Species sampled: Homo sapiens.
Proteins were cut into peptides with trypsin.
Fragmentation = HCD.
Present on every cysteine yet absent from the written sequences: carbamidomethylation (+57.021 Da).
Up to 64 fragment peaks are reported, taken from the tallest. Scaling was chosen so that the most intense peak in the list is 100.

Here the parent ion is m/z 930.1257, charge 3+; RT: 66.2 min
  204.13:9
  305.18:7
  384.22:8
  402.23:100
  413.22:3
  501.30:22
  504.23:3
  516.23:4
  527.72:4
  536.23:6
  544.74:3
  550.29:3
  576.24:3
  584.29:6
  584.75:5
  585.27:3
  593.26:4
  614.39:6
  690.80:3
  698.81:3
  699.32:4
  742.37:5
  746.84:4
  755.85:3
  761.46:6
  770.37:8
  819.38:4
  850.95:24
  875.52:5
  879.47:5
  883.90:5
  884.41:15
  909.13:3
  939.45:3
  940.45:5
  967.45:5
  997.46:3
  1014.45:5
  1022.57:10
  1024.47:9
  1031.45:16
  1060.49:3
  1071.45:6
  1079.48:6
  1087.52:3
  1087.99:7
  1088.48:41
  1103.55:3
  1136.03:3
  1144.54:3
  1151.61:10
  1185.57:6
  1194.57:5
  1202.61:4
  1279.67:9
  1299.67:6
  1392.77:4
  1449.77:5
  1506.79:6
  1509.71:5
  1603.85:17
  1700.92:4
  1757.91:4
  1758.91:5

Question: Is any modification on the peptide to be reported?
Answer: Yes, the peptide is modified: methylation on R2 and oxidation on M9.

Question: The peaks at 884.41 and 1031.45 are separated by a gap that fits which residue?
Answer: It works out to 147.04, which fits methionine (M) with oxidation (residue mass 147.04).

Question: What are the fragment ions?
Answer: y2 = 204.13, y3 = 305.18, y4 = 402.23, y5 = 501.30, y6 = 614.39, y7 = 761.46, y9 = 1022.57, y10 = 1151.61, y11 = 1279.67, y13 = 1449.77, y14 = 1506.79, y15 = 1603.85, y16++ = 850.95, y17 = 1757.91, y17++ = 879.47, b4 = 413.22, b6 = 584.29, b7 = 770.37, b8 = 884.41, b9 = 1031.45, b9++ = 516.23, b10 = 1088.48, b10++ = 544.74, b11++ = 593.26, b14++ = 698.81, b15 = 1509.71, b16++ = 819.38, b17++ = 883.90, b19++ = 1014.45, b20++ = 1087.99, b21++ = 1144.54, y4-H2O = 384.22, b9-CH4SO = 967.45, b10-CH4SO = 1024.47, b10-NH3 = 1071.45, b10-NH3++ = 536.23, b11-NH3++ = 584.75, b15-NH3++ = 746.84, b20-NH3++ = 1079.48, b21-NH3++ = 1136.03, b22-NH3++ = 1185.57, a7 = 742.37, int PPGGLQ = 550.29, b14++ isotope = 699.32, y17 isotope = 1758.91

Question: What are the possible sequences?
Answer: GR[+14.0157]GQGNWNM[+15.9949]GPPGGLQEFNFIVPTGK - confident, 99%

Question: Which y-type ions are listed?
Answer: y2, y3, y4, y5, y6, y7, y9, y10, y11, y13, y14, y15, y16 and y17.